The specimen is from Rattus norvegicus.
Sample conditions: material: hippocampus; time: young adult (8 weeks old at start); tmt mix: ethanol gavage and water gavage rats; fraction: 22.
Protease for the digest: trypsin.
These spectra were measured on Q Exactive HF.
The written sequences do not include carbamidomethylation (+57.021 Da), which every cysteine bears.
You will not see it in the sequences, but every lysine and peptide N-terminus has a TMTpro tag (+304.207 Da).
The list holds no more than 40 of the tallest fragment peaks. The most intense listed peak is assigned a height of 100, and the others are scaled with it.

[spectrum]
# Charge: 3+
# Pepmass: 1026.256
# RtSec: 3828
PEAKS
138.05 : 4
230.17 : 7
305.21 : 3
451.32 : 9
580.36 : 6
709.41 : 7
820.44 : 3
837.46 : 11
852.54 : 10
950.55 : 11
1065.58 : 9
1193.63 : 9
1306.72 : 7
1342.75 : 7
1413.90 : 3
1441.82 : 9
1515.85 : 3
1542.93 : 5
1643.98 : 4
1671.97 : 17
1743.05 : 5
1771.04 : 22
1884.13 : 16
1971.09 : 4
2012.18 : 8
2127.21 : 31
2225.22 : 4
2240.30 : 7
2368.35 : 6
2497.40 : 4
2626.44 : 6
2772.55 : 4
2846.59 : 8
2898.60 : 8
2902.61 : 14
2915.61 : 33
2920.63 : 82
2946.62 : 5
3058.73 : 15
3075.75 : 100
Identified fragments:
451.32,y1 +K
580.36,y2 +E
709.41,y3 +E
837.46,y4 +Q
950.55,y5 +I
1065.58,y6 +D
1193.63,y7 +Q
1306.72,y8 +I
2225.22,y13
852.54,b2 +KD
1413.90,b4 +KE
1542.93,b5 +E
1671.97,b6 +E
1771.04,b7 +V
1884.13,b8 +I
2012.18,b9 +Q
2127.21,b10 +D
2240.30,b11 +I
2368.35,b12 +Q
2497.40,b13 +E
2626.44,b14 +E
820.44,y4-NH3
1643.98,a6
1743.05,a7
305.21,tag ion
Candidate: KDKEEEVIQDIQEEK
Assignment confidence: almost certain, 99%
Chemical formula: C110[13C]28H230N24[15N]8O44
Bonds covered: 12 of 14
Source protein: Erythrocyte membrane protein band 4.1-like 2 (Epb41l2, A0A0G2K162)
Protein positions: 165-179
Organism: Rattus norvegicus
Observed mass: 3075.746 Da